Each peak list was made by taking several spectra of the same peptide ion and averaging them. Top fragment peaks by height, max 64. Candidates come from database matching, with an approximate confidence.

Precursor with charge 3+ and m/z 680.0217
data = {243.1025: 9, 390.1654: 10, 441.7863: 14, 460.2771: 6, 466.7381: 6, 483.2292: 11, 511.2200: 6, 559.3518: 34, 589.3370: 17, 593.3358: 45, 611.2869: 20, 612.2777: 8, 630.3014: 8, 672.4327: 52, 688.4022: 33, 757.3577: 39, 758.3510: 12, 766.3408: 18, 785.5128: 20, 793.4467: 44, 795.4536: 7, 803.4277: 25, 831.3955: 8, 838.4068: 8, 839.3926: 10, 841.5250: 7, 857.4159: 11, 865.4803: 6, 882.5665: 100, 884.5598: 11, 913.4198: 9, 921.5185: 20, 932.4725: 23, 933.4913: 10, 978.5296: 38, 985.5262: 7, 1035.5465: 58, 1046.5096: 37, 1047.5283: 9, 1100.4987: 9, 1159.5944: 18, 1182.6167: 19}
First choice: QVGGWTQVFGGGALSFATVR
Estimated confidence: very likely, 90%
Mods: none
Molecular formula: C93H140N26O26
Bonds covered: 6 of 19
Identified fragments: 243.1025 = GGGA internal; 593.3358 = y5; 611.2869 = b6-H2O; 612.2777 = b6-NH3; 757.3577 = b7; 758.3510 = b7 M+1; 793.4467 = y7; 838.4068 = b8-H2O; 839.3926 = b8-NH3; 978.5296 = y10; 1035.5465 = y11; 1100.4987 = b11-NH3; 1182.6167 = y12

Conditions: The sample analysed here came from Zea mays. The spectra were recorded with CID fragmentation.